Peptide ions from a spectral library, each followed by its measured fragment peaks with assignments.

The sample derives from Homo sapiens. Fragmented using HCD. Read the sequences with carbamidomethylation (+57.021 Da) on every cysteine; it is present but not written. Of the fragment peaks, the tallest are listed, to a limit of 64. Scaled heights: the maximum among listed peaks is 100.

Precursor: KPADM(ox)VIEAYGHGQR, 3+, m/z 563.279
147.113 <17> 173.129 <6> 175.119 <16> [y1]
221.255 <9> 221.285 <7> 249.132 <15> [y4++]
274.187 <16> 277.643 <20> [y5++] 301.072 <8>
359.175 <13> [y6++] 360.197 <49> [y3] 394.691 <13> [y7++]
395.198 <11> [b4-NH3] 449.256 <13> 480.235 <11> [y4-NH3]
497.253 <37> [y4] 506.599 <9> 520.917 <13>
527.603 <10> 529.915 <74> 530.230 <13> [internal PADM(ox)V]
536.607 <15> 537.269 <16> 541.946 <32> [prec-CH4SO+++]
542.616 <33> 544.634 <11> 553.273 <14>
554.280 <100> [y5] 557.608 <48> [prec-NH3+++] 564.942 <18>
567.103 <67> 584.292 <12> 588.311 <11>
622.258 <14> 654.328 <12> 658.320 <54> [b6]
659.307 <14> 705.359 <12> 717.344 <73> [y6]
731.842 <11> [y13++] 748.364 <44> [b14-H2O++] 776.389 <10>
780.369 <43> [y14++] 788.384 <54> [y7] 863.381 <12>
880.411 <12> 899.408 <17> [y8-H2O] 917.429 <78> [y8]
971.493 <15> [b9] 1005.413 <14> 1030.503 <18> [y9]
1630.807 <12>
Probability: 99%

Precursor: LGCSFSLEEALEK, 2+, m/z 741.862
120.081 <20> [immonium F] 129.102 <19> [y1-H2O] 130.086 <9> [y1-NH3]
133.043 <100> [immonium C(cam)] 136.076 <36> 143.118 <15> [a2]
147.113 <35> [y1] 157.061 <22> 171.113 <39> [b2]
173.129 <10> [internal SL-CO] 175.119 <15> 188.140 <13>
201.124 <15> [internal SL] 207.113 <13> [internal SF-CO] 214.082 <12>
218.060 <17> [internal GC] 220.075 <20> [internal CS-CO] 235.108 <12> [internal SF]
240.135 <13> 243.135 <12> [internal LE] 248.070 <18> [internal CS]
258.145 <26> [y2-H2O] 268.166 <11> 270.146 <10>
276.155 <23> [y2] 300.155 <10> 303.150 <18> [a3]
305.092 <10> [internal GCS] 309.157 <8> 311.209 <9>
312.119 <9> [internal EEA-H2O] 322.141 <9> [internal SFS] 327.167 <15>
330.130 <16> [internal EEA] 331.144 <33> [b3] 342.999 <8>
358.198 <9> 370.144 <10> 389.217 <7>
389.238 <24> [y3] 425.205 <13> 443.215 <14> [internal LEEA]
459.210 <10> [internal SLEE] 460.277 <40> [y4] 462.332 <8>
482.174 <10> [internal CSFS] 512.238 <11> 530.246 <20>
589.319 <25> [y5] 643.332 <11> 657.643 <9>
708.416 <10> 718.363 <31> [y6] 765.436 <11>
831.447 <25> [y7] 918.478 <69> [y8] 1018.594 <9>
1065.550 <43> [y9] 1134.570 <12> [y10-H2O] 1142.629 <9>
1152.580 <36> [y10] 1286.398 <9> 1312.602 <15> [y11]
1369.635 <16> [y12]
Probability: 99%